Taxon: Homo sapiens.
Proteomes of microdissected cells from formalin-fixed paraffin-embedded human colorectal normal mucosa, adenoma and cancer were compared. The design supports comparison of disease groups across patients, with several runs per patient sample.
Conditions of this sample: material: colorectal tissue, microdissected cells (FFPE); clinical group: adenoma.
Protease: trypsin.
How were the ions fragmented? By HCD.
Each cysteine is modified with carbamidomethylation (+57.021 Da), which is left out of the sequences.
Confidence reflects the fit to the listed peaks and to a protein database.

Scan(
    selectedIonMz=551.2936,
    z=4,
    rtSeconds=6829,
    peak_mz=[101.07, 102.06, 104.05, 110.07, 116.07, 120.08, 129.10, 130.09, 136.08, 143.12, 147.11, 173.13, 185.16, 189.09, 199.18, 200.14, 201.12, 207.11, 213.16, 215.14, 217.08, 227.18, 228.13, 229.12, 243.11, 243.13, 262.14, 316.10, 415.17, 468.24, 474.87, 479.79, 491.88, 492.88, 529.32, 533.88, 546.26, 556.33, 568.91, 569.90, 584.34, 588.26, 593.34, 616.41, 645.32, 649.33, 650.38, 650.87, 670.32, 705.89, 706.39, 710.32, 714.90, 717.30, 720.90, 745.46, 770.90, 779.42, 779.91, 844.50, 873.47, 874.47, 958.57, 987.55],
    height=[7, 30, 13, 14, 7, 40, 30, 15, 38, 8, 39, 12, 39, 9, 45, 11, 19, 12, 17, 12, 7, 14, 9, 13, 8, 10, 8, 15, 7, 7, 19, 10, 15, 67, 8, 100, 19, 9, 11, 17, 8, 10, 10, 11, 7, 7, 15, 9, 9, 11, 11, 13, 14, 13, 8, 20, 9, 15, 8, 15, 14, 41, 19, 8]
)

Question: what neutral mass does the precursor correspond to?
Subtract 1.00728 from the m/z and multiply the result by 4: 2201.145 Da.

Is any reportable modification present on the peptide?
Yes, the following: oxidation on M5.

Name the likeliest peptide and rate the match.
VLEGM[+15.9949]VEENQVNVEVTRIK 0.99

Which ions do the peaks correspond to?
y1 = 147.11; a2 = 185.16; E immonium = 102.06; y1-H2O = 129.10; y6 = 745.46; b5 = 546.26; y8 = 958.57; b2 = 213.16; y11^2 = 650.38; y1-NH3 = 130.09; y13^2 = 779.42; y12^2 = 714.90; M immonium = 104.05; y3-NH3^2 = 200.14; y12-NH3^2 = 706.39; y12-H2O^2 = 705.89; y5 = 616.41; y8^2 = 479.79; y13-NH3^2 = 770.90; y10-H2O^2 = 584.34; y9^2 = 529.32; Q immonium = 101.07; b6 = 645.32

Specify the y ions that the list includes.
y1, y5, y6, y8, y9, y11, y12 and y13.

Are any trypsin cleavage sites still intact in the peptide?
Number missed: 1, directly after R17.